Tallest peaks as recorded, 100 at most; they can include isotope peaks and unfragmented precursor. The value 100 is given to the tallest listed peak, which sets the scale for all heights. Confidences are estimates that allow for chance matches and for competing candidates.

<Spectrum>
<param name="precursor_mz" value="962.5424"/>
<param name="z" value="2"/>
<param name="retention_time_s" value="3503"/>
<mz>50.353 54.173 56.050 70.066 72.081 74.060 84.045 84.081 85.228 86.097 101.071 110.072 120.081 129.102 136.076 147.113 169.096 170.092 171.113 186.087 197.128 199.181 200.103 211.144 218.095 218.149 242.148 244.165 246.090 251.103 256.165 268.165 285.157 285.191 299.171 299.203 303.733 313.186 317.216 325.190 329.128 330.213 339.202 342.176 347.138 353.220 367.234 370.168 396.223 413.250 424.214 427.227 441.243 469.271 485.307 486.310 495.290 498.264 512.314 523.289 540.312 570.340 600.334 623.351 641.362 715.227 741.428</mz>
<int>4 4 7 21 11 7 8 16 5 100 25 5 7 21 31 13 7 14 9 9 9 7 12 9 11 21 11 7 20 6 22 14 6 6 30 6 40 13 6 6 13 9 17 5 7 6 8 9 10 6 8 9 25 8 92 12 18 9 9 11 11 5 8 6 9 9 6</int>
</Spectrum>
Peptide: AALGQVTLAVGTIEDPAVAK
Posterior probability: 99%
Molecular formula: C85H146N22O28 | Calculated mass: 1923.0677 Da | Error: +1.3 ppm | Explained intensity: 63% | Backbone bonds with an ion: 10 of 19 | Protein's organism: Fructobacillus tropaeoli | Observed mass: 1923.070 Da | Order not fixed by the main ion series: A1-L3, L8-E14, P16-A17
Peak assignments: 147.113 (y1), 218.149 (y2), 317.216 (y3), 485.307 (y5), 600.334 (y6), 256.165 (b3), 313.186 (b4), 441.243 (b5), 540.312 (b6), 641.362 (b7), 129.102 (y1-18), 424.214 (b5-17), 523.289 (b6-17), 623.351 (b7-18), 285.191 (a4), 413.250 (a5), 512.314 (a6), 169.096 (internal-PA), 171.113 (internal-LG), 186.087 (internal-GQ), 242.148 (internal-ALG), 268.165 (internal-PAV), 285.157 (internal-GQV), 299.171 (internal-LGQ), 339.202 (internal-PAVA), 70.066 (immonium P), 72.081 (immonium V), 74.060 (immonium T), 84.045 (immonium E-18), 84.081 (immonium K-17), 86.097 (immonium L/I), 101.071 (immonium Q), 486.310 (y5 M+1)

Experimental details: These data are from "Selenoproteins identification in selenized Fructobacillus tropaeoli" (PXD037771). Taxonomy: Fructobacillus tropaeoli. The sample: strain: CRL 2034; material: cell-free extract; medium: MRSf; time: 24 h growth; extract: size-exclusion chromatography selenium peak fraction, trypsin digest. enzyme=trypsin. Fragmentation: HCD; instrument: Q Exactive HF.